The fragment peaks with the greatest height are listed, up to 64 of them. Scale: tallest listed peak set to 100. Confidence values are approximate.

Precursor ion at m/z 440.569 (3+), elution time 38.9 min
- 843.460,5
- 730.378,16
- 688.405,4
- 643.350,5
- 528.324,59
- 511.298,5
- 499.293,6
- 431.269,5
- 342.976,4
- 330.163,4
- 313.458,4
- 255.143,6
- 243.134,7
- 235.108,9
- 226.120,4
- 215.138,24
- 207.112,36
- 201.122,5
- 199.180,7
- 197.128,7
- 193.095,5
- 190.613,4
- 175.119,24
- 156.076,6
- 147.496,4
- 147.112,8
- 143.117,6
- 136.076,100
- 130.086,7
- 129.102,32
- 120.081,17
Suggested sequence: AYEILSDPQKR (prob. 99%)
Chemical formula: C58H94N16O19
Calculated monoisotopic mass: 1318.6881 Da
Intensity explained: 70%
Backbone bonds with an ion: 7 of 10
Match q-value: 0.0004
Measured neutral mass: 1318.685 Da
Peak annotations: 136.08: immonium Y, 175.12: y1, 201.12: internal LS, 207.11: a2, 215.14: internal EI-CO, 226.12: internal PQ, 235.11: b2, 243.13: internal EI, 431.27: y3, 511.30: y4-NH3, 528.32: y4, 643.35: y5, 730.38: y6, 843.46: y7

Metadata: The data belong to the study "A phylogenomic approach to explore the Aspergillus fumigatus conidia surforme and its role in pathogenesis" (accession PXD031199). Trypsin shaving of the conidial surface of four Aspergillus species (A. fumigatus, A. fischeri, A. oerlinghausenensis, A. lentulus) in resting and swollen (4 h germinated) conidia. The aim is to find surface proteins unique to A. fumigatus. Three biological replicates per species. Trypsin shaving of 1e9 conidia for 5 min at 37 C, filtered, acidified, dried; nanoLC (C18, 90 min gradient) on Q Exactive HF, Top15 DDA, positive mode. Sample conditions: material: conidial surface peptides (trypsin shaving); medium: potato dextrose agar. Cleaved with trypsin. Instrument of acquisition: Q Exactive HF.